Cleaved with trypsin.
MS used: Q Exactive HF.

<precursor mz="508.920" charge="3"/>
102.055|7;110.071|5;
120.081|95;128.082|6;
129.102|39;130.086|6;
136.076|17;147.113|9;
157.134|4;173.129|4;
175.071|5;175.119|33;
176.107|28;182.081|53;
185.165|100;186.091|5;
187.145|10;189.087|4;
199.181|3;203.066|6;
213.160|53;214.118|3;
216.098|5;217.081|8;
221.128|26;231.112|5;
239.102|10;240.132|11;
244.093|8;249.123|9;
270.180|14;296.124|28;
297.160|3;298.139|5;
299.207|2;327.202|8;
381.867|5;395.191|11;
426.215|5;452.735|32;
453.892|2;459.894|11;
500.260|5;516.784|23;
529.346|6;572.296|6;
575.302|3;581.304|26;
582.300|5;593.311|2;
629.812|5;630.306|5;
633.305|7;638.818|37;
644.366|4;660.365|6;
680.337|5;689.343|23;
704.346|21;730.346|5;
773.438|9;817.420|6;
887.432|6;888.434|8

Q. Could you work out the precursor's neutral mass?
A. The expression (m/z − 1.00728) × 3 evaluates to 1523.738 Da.

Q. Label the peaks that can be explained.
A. 175.119 is y1, 593.311 is y4, 297.160 is y4^2, 452.735 is y7^2, 516.784 is y8^2, 581.304 is y9^2, 638.818 is y10^2, 426.215 is y10^3, 689.343 is y11^2, 459.894 is y11^3, 249.123 is b2, 817.420 is b7, 575.302 is y4-H2O, 887.432 is y7-NH3, 572.296 is y9-H2O^2, 629.812 is y10-H2O^2, 630.306 is y10-NH3^2, 680.337 is y11-H2O^2, 231.112 is b2-H2O, 221.128 is a2, 102.055 is imm(E), 120.081 is imm(F)

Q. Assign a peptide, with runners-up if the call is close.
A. FTDEKPVDRFDR
Reliability: 99%
Competing matches: none found